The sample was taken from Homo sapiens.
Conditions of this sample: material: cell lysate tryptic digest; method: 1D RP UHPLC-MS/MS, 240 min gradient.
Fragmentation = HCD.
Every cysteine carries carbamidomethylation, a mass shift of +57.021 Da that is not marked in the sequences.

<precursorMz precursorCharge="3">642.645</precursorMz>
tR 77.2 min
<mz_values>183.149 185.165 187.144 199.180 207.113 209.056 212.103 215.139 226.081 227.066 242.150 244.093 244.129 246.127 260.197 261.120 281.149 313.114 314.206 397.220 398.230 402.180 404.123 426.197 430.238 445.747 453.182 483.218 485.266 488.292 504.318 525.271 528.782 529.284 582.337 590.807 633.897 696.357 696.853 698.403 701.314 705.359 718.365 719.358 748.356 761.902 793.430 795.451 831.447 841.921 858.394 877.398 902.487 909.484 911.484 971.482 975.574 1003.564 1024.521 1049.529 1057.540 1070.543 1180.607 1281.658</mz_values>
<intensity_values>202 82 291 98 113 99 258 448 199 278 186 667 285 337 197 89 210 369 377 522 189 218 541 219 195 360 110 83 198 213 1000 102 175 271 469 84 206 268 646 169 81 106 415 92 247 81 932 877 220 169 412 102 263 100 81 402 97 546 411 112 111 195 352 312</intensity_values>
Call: DQCIQTGVDNPGHPFIK
How sure: 99%
Modified residues: only the fixed ones; Calculated mass: 1924.9101 Da; Bond coverage: 11 of 16
Assigned peaks:
504.32	y4
795.45	y7
244.09	b2
696.85	y13-NH3²⁺
404.12	b3
1024.52	y9
1180.61	y11
1281.66	y12
227.07	b2-NH3
696.36	y13-H2O²⁺
426.20	internal VDNP
402.18	internal QCI
226.08	b2-H2O
260.20	y2
398.23	y7²⁺
698.40	y6
841.92	y15²⁺
705.36	y13²⁺
909.48	y8
590.81	y11²⁺
761.90	y14²⁺